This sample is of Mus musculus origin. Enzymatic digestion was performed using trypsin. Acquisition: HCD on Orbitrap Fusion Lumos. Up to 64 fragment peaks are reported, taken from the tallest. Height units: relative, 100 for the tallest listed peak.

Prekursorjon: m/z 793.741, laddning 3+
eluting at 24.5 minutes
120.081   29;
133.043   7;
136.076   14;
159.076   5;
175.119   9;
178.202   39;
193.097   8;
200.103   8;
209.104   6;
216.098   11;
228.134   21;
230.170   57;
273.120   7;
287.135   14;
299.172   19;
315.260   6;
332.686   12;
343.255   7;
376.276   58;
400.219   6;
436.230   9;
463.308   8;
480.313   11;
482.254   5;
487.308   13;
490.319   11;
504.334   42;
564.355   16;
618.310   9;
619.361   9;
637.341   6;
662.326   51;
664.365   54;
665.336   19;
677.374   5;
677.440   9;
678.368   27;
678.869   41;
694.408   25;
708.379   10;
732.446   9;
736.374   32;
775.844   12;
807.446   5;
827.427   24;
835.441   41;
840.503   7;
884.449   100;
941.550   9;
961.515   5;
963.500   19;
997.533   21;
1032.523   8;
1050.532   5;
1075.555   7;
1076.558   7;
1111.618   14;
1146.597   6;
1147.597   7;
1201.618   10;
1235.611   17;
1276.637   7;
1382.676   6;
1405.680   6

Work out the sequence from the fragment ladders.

Precursor at m/z 793.741 and 3+, hence neutral mass 2378.201 Da.

y ladder as read from the C-terminus, with water plus a proton (19.018) as the base:
y1 376.276: +357.258 = K(+229.16)
y2 504.334: +128.058 = Q
y3 664.365: +160.031 = C(+57.02)
y4 827.427: +163.062 = Y
y5 884.449: +57.022 = G
y6 997.533: +113.084 = L/I
y8 1201.618: +204.085 = possibly F + G
Final y -> MH+: 1177.59 = a gap that this step does not resolve

Starting from a proton (1.007), the b series reads from the N-terminus:
b2 159.076: +158.069 = possibly A + S, or G + T
b3 287.135: +128.059 = Q
b4 400.219: +113.084 = L/I
b6 665.336: +265.117 = possibly H + Q
b7 736.374: +71.038 = A
b8 835.441: +99.067 = V
b9 963.500: +128.059 = Q
b10 1050.532: +87.032 = S
b12 1235.611: +185.079 = possibly A + N, or G + Q
b13 1382.676: +147.065 = F

Across the two ladders, b 1050.532 to the complement of y 1201.618: 128.07 = Q
Across the two ladders, b 1235.611 to the complement of y 1201.618: 57.01 = G

Result: {158.069}QL{265.117}AVQSQGFLGYC[Carbamidomethyl]QK[TMT6plex], incomplete where a mass is shown. L stands for leucine or isoleucine, which have the same mass.

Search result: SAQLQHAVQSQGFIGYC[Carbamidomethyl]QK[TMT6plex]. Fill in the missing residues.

158.069 = SA (calculated 158.069)
265.117 = QH (calculated 265.117)
Total: 2378.200 Da calculated, 2378.201 Da from the precursor.

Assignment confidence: confident
Fragment matches: 884.449 (y(5)), 376.276 (y(1)), 230.170 (whole tag), 664.365 (y(3)), 504.334 (y(2)), 835.441 (b(8)), 736.374 (b(7)), 120.081 (Imm-F), 827.427 (y(4)), 997.533 (y(6)), 228.134 (int. VQ), 299.172 (int. AVQ), 963.500 (b(9)), 665.336 (b(6)), 1235.611 (b(12)), 136.076 (Imm-Y), 287.135 (b(3)), 487.308 (y(2)-NH3), 332.686 (y(3)²⁺), 216.098 (int. QS), 708.379 (a(7)), 1201.618 (y(8)), 436.230 (int. QHAV), 618.310 (b(12)²⁺), 200.103 (int. AQ), 1032.523 (b(10)-H2O), 273.120 (int. SQG), 133.043 (Imm-C(cam)), 637.341 (a(6)), 209.104 (int. HA), 1146.597 (y(18)²⁺), 1382.676 (b(13)), 400.219 (b(4)), 482.254 (b(9)²⁺), 807.446 (a(8)), 159.076 (b(2)), 1050.532 (b(10))